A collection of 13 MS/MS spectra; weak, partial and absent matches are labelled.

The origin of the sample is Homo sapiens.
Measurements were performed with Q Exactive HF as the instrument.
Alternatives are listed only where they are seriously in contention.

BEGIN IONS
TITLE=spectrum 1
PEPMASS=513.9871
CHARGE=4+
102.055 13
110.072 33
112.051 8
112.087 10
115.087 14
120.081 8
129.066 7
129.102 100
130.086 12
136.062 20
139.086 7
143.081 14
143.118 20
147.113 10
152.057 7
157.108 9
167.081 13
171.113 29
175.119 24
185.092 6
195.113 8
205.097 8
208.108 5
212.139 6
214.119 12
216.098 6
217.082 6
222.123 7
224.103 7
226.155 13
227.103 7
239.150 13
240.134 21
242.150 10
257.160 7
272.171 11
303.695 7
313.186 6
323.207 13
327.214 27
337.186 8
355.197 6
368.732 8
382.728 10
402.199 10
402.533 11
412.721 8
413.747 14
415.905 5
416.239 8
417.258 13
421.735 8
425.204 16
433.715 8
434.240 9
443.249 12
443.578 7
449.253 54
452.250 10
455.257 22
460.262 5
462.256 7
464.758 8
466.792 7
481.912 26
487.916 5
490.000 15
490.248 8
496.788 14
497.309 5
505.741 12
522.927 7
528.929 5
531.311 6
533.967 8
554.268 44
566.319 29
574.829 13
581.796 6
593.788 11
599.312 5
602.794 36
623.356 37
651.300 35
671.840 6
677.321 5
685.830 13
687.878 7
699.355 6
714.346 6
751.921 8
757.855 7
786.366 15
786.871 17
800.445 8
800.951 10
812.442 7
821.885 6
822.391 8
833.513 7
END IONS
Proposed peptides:
- VAAAAGSGPS[Phospho]PPGSPGHDRER - good
Precursor mass error: +0.9 ppm; Order not shown by the fragments: V1-A2, A5-S10, G13-S14, P15-D18, R19-E20
Explained peaks:
E immonium: 102.06
H immonium: 110.07
R-NH3 immonium: 112.09
a2: 143.12
y1-H2O: 157.11
b2: 171.11
y1: 175.12
AAA internal: 214.12
AGS internal: 216.10
y3-NH3^2: 222.12
b3: 242.15
b4: 313.19
y11^3: 402.20
y11^3 iso1: 402.53
y7-NH3^2: 425.20
y7^2: 433.72
y3: 460.26
y9^2: 505.74
y10^2: 554.27
y11-H2O^2: 593.79
y11^2: 602.79
y13-H3PO4^2: 685.83
y14-H3PO4^2: 714.35
y15-H3PO4^2: 757.86
y16-H3PO4^2: 786.37
y16-H3PO4^2 iso1: 786.87
y17-H3PO4^2: 821.89
y17-H3PO4^2 iso1: 822.39

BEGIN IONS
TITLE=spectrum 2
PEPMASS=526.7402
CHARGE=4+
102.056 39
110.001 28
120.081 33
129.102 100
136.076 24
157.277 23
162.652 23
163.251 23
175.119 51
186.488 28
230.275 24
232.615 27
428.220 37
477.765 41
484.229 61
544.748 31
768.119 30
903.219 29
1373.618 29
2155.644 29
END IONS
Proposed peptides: not identified

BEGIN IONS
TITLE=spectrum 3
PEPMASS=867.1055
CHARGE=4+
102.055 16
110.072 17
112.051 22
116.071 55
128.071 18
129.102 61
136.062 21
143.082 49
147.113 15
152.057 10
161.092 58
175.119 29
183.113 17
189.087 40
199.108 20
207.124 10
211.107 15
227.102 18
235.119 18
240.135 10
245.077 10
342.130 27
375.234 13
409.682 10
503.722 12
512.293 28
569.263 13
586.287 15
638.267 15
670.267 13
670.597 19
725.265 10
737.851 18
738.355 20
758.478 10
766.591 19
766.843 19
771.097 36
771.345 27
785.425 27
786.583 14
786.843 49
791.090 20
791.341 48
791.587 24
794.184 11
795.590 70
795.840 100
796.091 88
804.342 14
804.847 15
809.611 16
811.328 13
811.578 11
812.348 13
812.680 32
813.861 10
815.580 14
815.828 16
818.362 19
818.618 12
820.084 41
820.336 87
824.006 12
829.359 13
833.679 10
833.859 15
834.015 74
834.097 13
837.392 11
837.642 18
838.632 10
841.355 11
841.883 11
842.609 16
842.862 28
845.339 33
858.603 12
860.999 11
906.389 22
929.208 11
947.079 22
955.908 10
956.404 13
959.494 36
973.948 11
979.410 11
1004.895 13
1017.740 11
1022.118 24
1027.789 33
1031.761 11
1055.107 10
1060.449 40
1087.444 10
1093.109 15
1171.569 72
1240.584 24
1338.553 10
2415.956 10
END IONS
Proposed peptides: no peptide assigned

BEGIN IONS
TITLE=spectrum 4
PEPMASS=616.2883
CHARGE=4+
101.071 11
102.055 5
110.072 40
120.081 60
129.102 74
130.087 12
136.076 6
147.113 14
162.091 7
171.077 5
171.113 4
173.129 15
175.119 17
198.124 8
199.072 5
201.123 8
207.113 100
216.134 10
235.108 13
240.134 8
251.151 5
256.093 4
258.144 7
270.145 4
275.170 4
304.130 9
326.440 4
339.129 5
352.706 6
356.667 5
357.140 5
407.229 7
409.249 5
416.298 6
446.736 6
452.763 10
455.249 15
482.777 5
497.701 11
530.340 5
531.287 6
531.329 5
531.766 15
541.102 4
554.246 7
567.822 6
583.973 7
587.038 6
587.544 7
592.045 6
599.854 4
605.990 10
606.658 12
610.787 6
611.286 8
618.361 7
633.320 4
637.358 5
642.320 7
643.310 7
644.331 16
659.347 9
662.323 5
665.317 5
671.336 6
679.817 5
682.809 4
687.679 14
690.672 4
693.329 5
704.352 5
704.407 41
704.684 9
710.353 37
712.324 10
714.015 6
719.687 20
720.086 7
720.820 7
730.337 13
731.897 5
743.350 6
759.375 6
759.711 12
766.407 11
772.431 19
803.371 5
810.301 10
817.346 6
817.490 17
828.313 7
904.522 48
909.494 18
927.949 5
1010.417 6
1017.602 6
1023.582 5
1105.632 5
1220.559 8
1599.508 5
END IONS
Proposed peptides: unknown

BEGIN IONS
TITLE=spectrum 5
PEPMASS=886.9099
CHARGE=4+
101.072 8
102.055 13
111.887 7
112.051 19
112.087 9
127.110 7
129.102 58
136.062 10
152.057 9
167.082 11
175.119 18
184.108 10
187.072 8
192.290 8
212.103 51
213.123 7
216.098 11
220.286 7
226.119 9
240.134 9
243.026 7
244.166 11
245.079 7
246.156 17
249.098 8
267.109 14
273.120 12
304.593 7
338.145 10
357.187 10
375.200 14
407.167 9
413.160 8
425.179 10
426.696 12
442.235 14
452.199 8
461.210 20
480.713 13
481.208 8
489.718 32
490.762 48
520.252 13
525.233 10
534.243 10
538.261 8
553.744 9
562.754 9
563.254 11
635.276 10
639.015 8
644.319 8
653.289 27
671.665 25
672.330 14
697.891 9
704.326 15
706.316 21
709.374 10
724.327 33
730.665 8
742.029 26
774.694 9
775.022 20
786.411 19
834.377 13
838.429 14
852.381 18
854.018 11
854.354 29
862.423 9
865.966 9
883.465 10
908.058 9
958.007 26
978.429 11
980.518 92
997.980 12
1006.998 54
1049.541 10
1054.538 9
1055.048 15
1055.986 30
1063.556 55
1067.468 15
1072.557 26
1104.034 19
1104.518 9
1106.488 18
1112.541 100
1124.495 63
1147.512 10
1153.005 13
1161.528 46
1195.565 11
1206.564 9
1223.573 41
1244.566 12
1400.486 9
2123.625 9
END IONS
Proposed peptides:
- EHASIDAQSGAGVPNPSTSAS[Phospho]PKKS[Phospho]PPPAKDEAR - tentative
- EHASIDAQSGAGVPNPSTS[Phospho]ASPKKS[Phospho]PPPAKDEAR - speculative
- EHASIDAQSGAGVPNPST[Phospho]SASPKKS[Phospho]PPPAKDEAR - speculative
- EHASIDAQSGAGVPNPS[Phospho]TSASPKKS[Phospho]PPPAKDEAR - speculative
Explained peaks under the best match:
Q immonium: 101.07
a1: 102.06
R-NH3 immonium: 112.09
y1: 175.12
PN-CO internal: 184.11
DA internal: 187.07
PN internal: 212.10
QS internal: 216.10
DE internal: 245.08
y2: 246.16
b2-H2O: 249.10
b2: 267.11
QSG internal: 273.12
b3: 338.15
y3-H2O: 357.19
y3: 375.20
b4-H2O: 407.17
b4: 425.18
b8^2: 426.70
y8^2: 442.24
b9-H2O^2: 461.21
b10-H2O^2: 489.72
y9^2: 490.76
b5-H2O: 520.25
b11-H2O^2: 525.23
b11^2: 534.24
b5: 538.26
b12-H2O^2: 553.74
b12^2: 562.75
b12^2 iso1: 563.25
b6-H2O: 635.28
b6: 653.29
y6-NH3: 672.33
y19^3: 704.33
b7-H2O: 706.32
b7: 724.33
y21^3: 774.69
y21^3 iso1: 775.02
y7: 786.41
y14^2: 834.38
b8: 852.38
parent-H3PO4^4: 862.42
y8: 883.47
b10-H2O: 978.43
y9: 980.52
y19-H3PO4^2: 1007.00
y10-H3PO4: 1049.54
y19^2: 1055.99
b11: 1067.47
b12-H2O: 1106.49
y21-H3PO4^2: 1112.54
b12: 1124.50
y10: 1147.51
y21-NH3^2: 1153.01
y21^2: 1161.53
a13: 1195.57
b13: 1223.57

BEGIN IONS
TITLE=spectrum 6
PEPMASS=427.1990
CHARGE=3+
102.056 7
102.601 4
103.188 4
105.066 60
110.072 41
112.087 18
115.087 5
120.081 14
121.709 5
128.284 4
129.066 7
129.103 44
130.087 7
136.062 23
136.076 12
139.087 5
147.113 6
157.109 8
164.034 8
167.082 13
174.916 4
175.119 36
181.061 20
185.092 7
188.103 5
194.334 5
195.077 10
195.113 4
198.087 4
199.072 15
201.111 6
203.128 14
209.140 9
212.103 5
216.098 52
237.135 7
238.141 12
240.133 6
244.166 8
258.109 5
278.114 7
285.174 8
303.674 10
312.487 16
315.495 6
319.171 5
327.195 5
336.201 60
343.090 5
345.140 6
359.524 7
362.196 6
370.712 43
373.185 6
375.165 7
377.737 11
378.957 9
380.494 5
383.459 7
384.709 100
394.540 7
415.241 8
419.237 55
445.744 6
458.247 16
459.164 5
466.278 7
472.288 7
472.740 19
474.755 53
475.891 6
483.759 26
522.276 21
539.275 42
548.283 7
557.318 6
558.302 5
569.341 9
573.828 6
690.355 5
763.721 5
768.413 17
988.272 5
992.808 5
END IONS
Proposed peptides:
- SQEPS[Phospho]PVGSRR - firm
Precursor mass error: +2.6 ppm; Order not shown by the fragments: S1-Q2, P4-S5, P6-V7, G8-R10
Explained peaks:
E immonium: 102.06
R-NH3 immonium: 112.09
y1-H2O: 157.11
y1: 175.12
a2: 188.10
b2-H2O: 198.09
b2-NH3: 199.07
b2: 216.10
y4^2: 238.14
y8^3: 312.49
y6-H2O^2: 327.20
y6^2: 336.20
b3: 345.14
y7-H3PO4^2: 370.71
parent-H3PO4^3: 394.54
y8-H3PO4^2: 419.24
y4-NH3: 458.25
y9-H3PO4^2: 483.76
y5-NH3: 557.32

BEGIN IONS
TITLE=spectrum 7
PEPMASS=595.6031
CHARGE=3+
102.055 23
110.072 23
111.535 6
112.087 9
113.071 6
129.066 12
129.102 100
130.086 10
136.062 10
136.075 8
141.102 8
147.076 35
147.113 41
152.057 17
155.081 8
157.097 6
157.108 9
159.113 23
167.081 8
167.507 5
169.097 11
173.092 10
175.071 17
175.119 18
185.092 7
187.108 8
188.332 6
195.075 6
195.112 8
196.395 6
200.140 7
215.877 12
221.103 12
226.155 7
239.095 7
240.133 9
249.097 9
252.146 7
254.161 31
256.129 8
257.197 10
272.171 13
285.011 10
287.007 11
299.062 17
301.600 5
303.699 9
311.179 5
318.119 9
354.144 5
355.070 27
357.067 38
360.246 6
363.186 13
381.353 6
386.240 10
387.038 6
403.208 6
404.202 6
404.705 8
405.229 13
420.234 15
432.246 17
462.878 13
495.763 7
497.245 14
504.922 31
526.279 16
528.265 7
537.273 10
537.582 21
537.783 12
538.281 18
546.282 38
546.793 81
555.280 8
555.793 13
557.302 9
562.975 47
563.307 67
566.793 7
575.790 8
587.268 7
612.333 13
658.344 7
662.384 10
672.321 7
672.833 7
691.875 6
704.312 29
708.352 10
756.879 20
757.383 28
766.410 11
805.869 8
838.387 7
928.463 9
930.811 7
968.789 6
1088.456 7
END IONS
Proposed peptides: no reliable match

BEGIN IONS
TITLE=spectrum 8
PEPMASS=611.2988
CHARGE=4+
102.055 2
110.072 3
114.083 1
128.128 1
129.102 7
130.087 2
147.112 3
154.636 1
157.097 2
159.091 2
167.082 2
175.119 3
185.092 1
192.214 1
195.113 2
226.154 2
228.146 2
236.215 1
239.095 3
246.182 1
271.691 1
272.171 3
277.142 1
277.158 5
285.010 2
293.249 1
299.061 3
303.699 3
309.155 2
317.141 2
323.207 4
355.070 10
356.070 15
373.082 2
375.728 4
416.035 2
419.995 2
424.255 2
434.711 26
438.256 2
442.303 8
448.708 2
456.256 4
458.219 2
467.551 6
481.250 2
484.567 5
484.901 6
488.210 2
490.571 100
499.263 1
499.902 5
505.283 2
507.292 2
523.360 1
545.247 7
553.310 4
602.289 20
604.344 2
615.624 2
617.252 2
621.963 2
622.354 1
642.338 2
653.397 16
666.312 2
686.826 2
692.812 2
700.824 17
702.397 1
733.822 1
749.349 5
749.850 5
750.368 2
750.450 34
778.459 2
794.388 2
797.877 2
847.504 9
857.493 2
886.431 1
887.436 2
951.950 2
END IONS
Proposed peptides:
- AGTRTDSREDEIS[Phospho]PPPPNPVVK - firm
Precursor mass error: +3.0 ppm; Order not shown by the fragments: A1-D6, S7-D10, E11-I12, S13-P14, P17-N18, P19-V20
Explained peaks:
E immonium: 102.06
y1-H2O: 129.10
y1-NH3: 130.09
y1: 147.11
y2: 246.18
PPN internal: 309.16
y7^2: 375.73
y8^2: 424.26
y4: 442.30
DSRE internal: 488.21
PPNPV internal: 505.28
y10-H3PO4^2: 507.29
b10^2: 545.25
b6: 602.29
PPNPVV internal: 604.34
y6: 653.40
b12^2: 666.31
b13-H3PO4^2: 700.82
b14-H3PO4^2: 749.35
b14-H3PO4^2 iso1: 749.85
y7: 750.45
b15-H3PO4^2: 797.88
y8: 847.50
b18-H3PO4^2: 951.95

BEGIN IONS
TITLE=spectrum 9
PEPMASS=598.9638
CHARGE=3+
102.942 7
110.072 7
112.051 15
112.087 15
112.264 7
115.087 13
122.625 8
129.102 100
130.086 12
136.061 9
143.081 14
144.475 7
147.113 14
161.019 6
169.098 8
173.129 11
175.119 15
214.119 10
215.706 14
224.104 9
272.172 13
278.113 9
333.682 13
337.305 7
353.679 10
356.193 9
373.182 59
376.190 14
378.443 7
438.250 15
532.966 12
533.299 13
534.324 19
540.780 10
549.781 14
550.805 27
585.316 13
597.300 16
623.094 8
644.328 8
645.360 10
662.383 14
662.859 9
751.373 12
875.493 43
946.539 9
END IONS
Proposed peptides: unknown

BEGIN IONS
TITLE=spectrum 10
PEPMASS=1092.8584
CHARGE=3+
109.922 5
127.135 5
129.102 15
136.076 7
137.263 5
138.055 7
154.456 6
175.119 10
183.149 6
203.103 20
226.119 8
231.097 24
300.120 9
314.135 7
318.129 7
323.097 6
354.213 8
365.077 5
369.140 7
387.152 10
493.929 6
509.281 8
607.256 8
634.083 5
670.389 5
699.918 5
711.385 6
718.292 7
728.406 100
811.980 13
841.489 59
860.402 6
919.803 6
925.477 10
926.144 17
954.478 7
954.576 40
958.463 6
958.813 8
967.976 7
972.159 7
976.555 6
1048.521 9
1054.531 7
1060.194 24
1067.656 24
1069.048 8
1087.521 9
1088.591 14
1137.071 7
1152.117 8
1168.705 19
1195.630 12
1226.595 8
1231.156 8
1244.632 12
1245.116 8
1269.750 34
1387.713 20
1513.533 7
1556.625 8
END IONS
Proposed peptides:
- TESSPSEASQHSMQS[Phospho]PQKTTLILPTQQVR - fair
- TESSPSEASQHS[Phospho]MQSPQKTTLILPTQQVR - speculative
Explained peaks under the best match:
y1: 175.12
a2: 203.10
PQ internal: 226.12
b2: 231.10
b3-H2O: 300.12
PSE internal: 314.14
b3: 318.13
PQK internal: 354.21
b4-H2O: 387.15
y6-NH3: 711.39
b7: 718.29
y6: 728.41
y14^2: 811.98
y7: 841.49
y8: 954.58
parent-H3PO4^3: 1060.19
y9: 1067.66
y19^2: 1137.07
y20-H3PO4^2: 1152.12
y10: 1168.71
y21-H3PO4^2: 1195.63
y22-H3PO4^2: 1231.16
y21^2: 1244.63
y21^2 iso1: 1245.12
y11: 1269.75
y25-H3PO4^2: 1387.71
b15-H3PO4: 1556.63

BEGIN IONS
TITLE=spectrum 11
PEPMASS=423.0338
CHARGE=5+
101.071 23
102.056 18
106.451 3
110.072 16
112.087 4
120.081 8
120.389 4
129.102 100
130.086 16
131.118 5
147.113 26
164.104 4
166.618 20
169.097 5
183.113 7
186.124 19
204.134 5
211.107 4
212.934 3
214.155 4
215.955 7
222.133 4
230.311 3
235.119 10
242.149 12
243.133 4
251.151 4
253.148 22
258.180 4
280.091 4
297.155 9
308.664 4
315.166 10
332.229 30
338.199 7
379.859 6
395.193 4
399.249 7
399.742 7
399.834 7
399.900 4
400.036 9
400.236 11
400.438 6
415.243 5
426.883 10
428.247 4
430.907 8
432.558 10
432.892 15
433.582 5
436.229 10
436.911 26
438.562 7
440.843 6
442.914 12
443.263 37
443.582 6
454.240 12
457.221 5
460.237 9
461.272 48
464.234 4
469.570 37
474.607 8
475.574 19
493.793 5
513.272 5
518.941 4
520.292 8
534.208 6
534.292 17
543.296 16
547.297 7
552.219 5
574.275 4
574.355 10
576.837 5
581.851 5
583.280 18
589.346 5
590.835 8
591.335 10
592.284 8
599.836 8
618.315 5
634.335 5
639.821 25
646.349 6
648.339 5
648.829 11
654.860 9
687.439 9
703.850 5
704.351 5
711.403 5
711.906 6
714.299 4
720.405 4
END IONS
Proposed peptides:
- EVRS[Phospho]PTKAPHLQLIEGKK - good
Precursor mass error: +1.2 ppm; Order not shown by the fragments: E1-S4, P5-A8, P9-H10, G16-K17
Explained peaks:
Q immonium: 101.07
a1: 102.06
H immonium: 110.07
R-NH3 immonium: 112.09
y1-H2O: 129.10
y1-NH3: 130.09
y1: 147.11
y3^2: 166.62
AP internal: 169.10
GK internal: 186.12
b2-H2O: 211.11
LQ-CO internal: 214.16
y4-H2O^2: 222.13
PH internal: 235.12
LQ internal: 242.15
IE internal: 243.13
HL internal: 251.15
y2-NH3: 258.18
EGK-H2O internal: 297.16
EGK internal: 315.17
y3: 332.23
b10^3: 395.19
y7-H2O^2: 399.25
y7-NH3^2: 399.74
IEGK internal: 428.25
y4-H2O: 443.26
b4-H3PO4: 454.24
y4: 461.27
b12^3: 475.57
b13^3: 513.27
b4-H2O: 534.21
b10-H3PO4^2: 543.30
b4: 552.22
y5: 574.36
y10^2: 581.85
b10-H2O^2: 583.28
PHLQL internal: 589.35
b10^2: 592.28
b11-H3PO4^2: 599.84
b11-H2O^2: 639.82
b11^2: 648.83
y6: 687.44
b12-H2O^2: 703.85
b12-H2O^2 iso1: 704.35
b13-H3PO4^2: 720.41

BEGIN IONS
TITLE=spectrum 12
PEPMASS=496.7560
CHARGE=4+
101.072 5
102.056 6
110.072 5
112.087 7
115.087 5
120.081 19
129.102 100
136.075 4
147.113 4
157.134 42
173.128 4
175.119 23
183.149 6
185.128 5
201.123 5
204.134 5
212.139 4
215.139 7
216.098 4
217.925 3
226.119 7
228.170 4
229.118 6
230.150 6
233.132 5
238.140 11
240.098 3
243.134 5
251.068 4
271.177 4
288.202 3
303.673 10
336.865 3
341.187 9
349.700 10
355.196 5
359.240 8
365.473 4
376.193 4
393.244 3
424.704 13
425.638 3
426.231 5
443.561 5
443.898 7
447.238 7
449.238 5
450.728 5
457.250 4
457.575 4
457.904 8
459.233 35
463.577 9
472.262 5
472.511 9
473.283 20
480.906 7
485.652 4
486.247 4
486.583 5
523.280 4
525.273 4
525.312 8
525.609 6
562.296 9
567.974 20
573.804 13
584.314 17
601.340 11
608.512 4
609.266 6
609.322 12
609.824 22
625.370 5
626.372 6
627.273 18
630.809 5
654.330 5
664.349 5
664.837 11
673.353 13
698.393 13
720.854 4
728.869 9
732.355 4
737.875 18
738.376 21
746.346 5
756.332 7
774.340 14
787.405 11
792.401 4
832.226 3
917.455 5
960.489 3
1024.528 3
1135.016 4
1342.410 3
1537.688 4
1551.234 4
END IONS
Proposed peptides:
- AIKVEQATKPS[Phospho]FESGRR - good
Precursor mass error: +0.5 ppm; Order not shown by the fragments: A1-I2, K3-S11, F12-E13, S14-R16
Explained peaks:
Q immonium: 101.07
E immonium: 102.06
R-NH3 immonium: 112.09
F immonium: 120.08
a2: 157.13
y1: 175.12
b2: 185.13
y4^2: 238.14
y6^2: 376.19
y15^4: 450.73
y8-H3PO4^2: 459.23
parent-H3PO4^4: 472.26
parent-H3PO4^4 iso1: 472.51
y9-H3PO4^2: 523.28
y10-H3PO4^2: 573.80
y11-H3PO4^2: 609.32
y12-H3PO4^2: 673.35
y13-H3PO4^2: 737.88
y13-H3PO4^2 iso1: 738.38
y14-H3PO4^2: 787.41
y8-H3PO4: 917.46

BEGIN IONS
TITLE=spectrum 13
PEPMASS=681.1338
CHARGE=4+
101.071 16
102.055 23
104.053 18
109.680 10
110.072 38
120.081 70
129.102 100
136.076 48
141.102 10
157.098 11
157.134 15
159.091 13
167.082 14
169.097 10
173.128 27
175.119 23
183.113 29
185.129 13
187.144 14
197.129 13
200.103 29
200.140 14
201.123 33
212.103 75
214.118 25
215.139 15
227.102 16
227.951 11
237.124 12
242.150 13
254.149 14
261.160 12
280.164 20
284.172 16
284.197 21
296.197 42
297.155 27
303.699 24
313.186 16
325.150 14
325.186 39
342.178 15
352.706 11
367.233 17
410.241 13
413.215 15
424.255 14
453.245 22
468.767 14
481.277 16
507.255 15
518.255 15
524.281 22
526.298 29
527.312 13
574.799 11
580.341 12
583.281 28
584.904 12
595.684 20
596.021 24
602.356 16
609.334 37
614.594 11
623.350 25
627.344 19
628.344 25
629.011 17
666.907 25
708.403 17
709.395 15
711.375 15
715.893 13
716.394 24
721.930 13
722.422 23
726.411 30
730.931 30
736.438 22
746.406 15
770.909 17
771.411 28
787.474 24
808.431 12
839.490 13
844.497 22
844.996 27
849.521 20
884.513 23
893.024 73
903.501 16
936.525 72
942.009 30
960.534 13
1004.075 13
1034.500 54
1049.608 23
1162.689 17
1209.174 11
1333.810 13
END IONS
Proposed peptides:
- VTIAQGGVLPNIQAVLLPKKTES[Phospho]HK - tentative
- VTIAQGGVLPNIQAVLLPKKT[Phospho]ESHK - speculative
Explained peaks under the best match:
Q immonium: 101.07
E immonium: 102.06
H immonium: 110.07
y1-H2O: 129.10
a2: 173.13
b2-H2O: 183.11
b2: 201.12
GGV internal: 214.12
y2: 284.17
AVL internal: 284.20
b3-H2O: 296.20
IAQ internal: 313.19
LPN internal: 325.19
QGGV internal: 342.18
b4-H2O: 367.23
VLPN internal: 424.26
PNIQ internal: 453.25
y8-H3PO4^2: 468.77
PNIQA internal: 524.28
y5-H3PO4: 583.28
b7-H2O: 609.33
PNIQAV internal: 623.35
b7: 627.34
y16^3: 628.34
y12-H3PO4^2: 666.91
b8-H2O: 708.40
b8-NH3: 709.40
y6-H3PO4: 711.38
y12^2: 715.89
b8: 726.41
y13-H3PO4^2: 730.93
y13-H2O^2: 770.91
y13-NH3^2: 771.41
y14-H3PO4^2: 787.47
b9: 839.49
y15-H3PO4^2: 844.50
y15-H3PO4^2 iso1: 845.00
y16-H3PO4^2: 893.02
y16^2: 942.01
y8: 1034.50
y9-H3PO4: 1049.61
y10-H3PO4: 1162.69